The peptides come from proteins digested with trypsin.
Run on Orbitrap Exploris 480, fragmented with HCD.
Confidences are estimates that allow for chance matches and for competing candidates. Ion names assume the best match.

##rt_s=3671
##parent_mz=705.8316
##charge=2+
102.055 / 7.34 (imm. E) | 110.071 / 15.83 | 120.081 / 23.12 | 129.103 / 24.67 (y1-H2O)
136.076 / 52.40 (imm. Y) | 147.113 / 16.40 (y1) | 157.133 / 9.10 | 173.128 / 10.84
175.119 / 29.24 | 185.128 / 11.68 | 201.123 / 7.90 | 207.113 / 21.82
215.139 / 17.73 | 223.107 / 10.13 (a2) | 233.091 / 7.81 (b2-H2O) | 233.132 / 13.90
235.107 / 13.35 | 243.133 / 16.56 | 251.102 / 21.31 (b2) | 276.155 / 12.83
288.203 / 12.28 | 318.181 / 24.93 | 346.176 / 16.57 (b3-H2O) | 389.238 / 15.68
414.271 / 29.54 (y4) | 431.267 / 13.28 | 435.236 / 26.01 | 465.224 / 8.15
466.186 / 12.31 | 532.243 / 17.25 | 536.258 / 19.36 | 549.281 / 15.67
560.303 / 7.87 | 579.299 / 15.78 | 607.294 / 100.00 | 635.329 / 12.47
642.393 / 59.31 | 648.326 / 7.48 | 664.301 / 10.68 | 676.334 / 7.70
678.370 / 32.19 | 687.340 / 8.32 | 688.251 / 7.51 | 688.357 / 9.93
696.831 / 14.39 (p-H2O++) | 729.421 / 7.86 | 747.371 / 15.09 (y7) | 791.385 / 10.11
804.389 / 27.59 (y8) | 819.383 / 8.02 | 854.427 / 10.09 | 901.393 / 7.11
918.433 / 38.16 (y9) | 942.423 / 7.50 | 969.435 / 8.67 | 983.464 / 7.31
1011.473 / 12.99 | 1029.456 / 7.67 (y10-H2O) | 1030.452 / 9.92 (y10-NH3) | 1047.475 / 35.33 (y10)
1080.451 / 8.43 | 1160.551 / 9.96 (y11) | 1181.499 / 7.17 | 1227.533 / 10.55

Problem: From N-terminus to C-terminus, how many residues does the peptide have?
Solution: 13 residues in total.

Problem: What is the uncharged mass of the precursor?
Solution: The value is 1409.649 Da, the product of (m/z − 1.00728) and 2.

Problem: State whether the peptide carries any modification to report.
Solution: Yes, record oxidation on M8.

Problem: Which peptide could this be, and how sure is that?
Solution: YSIENGGM[+15.9949]EPGLK, very strong